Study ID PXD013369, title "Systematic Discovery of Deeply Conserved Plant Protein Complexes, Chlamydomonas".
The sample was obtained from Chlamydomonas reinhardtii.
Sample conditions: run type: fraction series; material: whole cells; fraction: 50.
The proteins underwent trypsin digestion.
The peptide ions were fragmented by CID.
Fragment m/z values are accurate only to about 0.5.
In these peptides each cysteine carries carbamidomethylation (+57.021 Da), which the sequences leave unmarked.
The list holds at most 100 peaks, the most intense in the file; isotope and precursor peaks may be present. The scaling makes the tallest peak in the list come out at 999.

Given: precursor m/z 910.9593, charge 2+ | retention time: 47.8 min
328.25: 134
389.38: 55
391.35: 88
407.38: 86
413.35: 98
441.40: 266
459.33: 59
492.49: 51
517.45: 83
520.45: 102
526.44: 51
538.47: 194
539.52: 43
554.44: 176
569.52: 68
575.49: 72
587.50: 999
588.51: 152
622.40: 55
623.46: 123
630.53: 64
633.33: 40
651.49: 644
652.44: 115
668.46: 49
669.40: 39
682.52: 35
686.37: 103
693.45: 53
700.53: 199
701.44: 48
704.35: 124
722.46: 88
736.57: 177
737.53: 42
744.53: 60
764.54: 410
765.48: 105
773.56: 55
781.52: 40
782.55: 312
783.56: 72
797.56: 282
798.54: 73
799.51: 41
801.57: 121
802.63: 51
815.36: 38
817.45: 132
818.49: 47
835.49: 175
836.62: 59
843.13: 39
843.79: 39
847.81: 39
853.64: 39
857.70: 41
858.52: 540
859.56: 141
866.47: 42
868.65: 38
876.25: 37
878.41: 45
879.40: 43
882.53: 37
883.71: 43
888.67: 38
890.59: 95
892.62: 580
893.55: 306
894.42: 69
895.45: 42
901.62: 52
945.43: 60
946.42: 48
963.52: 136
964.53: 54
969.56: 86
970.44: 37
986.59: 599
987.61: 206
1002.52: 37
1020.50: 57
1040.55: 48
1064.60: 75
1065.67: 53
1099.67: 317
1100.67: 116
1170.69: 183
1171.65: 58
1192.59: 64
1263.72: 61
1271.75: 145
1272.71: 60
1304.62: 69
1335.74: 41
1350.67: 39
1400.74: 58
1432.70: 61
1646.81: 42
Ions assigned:
389.38 → y3
517.45 → y4
630.53 → y5
744.53 → y6
801.57 → y7
858.52 → y8
986.59 → y9
1099.67 → y10
1170.69 → y11
1271.75 → y12
1400.74 → y13
651.49 → b6
722.46 → b7
835.49 → b8
963.52 → b9
1020.50 → b10
1304.62 → b13
1432.70 → b14
1646.81 → b16
969.56 → y9-NH3
633.33 → b6-H2O
704.35 → b7-H2O
817.45 → b8-H2O
945.43 → b9-H2O
1002.52 → b10-H2O
623.46 → a6
652.44 → b6 iso1
802.63 → y7 iso1
818.49 → b8-H2O iso1
836.62 → b8 iso1
859.56 → y8 iso1
964.53 → b9 iso1
970.44 → y9-NH3 iso1
987.61 → y9 iso1
1100.67 → y10 iso1
1171.65 → y11 iso1
1272.71 → y12 iso1
Proposed sequence: SEGFETAIQGGNLQTLR
Estimated confidence: high
Runners-up: -
Modified residues: none
Elemental formula: C77H125N23O28
Calculated monoisotopic mass: 1819.9064 Da
Precursor error: -1.3 ppm
Intensity explained: 42%
Measured neutral mass: 1819.904 Da
Order taken from the database: S1-F4, T15-L16